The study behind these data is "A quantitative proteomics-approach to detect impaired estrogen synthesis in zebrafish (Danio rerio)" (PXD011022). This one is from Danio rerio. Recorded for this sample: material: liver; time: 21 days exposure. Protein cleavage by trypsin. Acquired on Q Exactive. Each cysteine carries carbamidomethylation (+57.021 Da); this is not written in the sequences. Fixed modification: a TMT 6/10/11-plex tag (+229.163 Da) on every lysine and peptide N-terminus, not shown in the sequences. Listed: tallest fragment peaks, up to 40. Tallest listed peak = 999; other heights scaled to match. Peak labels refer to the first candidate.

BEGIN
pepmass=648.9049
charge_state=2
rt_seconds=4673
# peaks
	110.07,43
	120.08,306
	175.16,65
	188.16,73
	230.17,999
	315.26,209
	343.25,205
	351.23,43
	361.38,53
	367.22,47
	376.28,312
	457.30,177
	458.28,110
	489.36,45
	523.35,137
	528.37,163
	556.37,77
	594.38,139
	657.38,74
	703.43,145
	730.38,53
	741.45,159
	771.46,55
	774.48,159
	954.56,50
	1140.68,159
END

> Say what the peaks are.
376.28  y1 +K
523.35  y2 +F
594.38  y3 +A
741.45  y4 +F
954.56  y7 +GGV
343.25  b1 +I
457.30  b3 +GG
556.37  b4 +V
703.43  b5 +F
774.48  b6 +A
315.26  a1
528.37  a4
120.08  immonium F
230.17  whole tag

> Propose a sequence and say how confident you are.
IGGVFAFK - 99%